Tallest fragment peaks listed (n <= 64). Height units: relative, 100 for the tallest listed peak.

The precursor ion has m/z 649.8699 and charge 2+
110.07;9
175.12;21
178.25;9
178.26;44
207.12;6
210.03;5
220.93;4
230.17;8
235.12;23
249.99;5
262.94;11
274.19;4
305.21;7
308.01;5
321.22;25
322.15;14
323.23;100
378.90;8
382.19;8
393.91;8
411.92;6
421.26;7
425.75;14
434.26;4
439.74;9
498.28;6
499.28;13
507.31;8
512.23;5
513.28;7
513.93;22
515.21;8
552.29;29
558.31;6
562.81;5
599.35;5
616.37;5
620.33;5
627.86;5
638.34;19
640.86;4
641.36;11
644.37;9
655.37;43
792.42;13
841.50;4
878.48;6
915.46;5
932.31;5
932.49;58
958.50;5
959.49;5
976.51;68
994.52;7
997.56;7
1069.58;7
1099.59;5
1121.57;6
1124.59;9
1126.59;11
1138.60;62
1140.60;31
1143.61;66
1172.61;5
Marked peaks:
mz,ion
110.07,imm H
175.12,y1
274.19,y2
305.21,tag ion
421.26,y3
439.74,b5^2
507.31,b2
513.28,b6^2
558.31,y4
562.81,b7^2
616.37,a3
638.34,y5-NH3
640.86,precursor-H2O^2
641.36,precursor-NH3^2
644.37,b3
655.37,y5
792.42,y6
878.48,b5
Possible identities:
1) [TMTpro]-TTHPHFVR | 0.99
PTMs: a TMTpro tag on the N-terminus
Monoisotopic mass: 1297.7216 Da
Matched intensity: 20%
Bond coverage: 6 of 7
Neutral mass: 1297.725 Da
Residues whose order the peaks leave open: T1-T2

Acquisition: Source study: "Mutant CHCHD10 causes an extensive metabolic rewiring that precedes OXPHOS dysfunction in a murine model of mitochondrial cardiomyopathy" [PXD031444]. This one is from Mus musculus. Conditions of this sample: material: heart. Cleaved with trypsin. Acquisition details: instrument Orbitrap Fusion Lumos, fragmentation HCD.